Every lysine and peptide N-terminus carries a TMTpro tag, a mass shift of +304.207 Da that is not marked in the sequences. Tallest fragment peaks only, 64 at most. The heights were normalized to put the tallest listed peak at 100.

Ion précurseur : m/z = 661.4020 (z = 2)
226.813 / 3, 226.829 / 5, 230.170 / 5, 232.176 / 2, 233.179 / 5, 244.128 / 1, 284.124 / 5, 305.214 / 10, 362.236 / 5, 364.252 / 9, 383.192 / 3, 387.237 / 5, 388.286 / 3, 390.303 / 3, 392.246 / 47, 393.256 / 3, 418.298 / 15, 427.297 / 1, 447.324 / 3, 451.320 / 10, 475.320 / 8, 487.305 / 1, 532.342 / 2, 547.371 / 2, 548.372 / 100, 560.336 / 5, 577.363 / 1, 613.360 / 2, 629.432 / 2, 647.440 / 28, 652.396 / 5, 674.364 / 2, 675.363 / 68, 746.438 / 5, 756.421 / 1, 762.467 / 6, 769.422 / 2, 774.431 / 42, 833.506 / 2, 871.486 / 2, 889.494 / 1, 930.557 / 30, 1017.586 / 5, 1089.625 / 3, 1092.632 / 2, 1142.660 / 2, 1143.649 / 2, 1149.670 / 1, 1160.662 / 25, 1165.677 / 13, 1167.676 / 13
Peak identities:
451.320,y1+
548.372,y2+
647.440,y3+
762.467,y4+
833.506,y5+
930.557,y6+
392.246,b1+
560.336,b3+
675.363,b4+
774.431,b5+
871.486,b6+
629.432,y3-H2O+
756.421,b5-H2O+
364.252,a1+
532.342,a3+
746.438,a5+
652.396,p-H2O++
284.124,int PAD
383.192,int PADV
305.214,whole tag
Peptide candidates: {"SPADVPK": 0.99}
PTMs: only the fixed ones
Elemental formula: C47[13C]14H102N10[15N]4O17
Intensity explained: 73%
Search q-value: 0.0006
Protein: Peptidase C39-like domain-containing protein (Bd1053, Q6MP16)
Organism: Bdellovibrio bacteriovorus
Observed mass: 1320.789 Da

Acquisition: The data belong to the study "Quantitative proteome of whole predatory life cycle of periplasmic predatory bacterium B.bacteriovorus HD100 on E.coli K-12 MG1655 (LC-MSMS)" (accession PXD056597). The biological source of the sample is Bdellovibrio bacteriovorus HD100. The sample: strain: HD100 and K-12 MG1655; material: cell pellet; genotype: wild type; medium: Ca/HEPES buffer. The peptides result from digestion with trypsin. Source instrument: Orbitrap Fusion Lumos.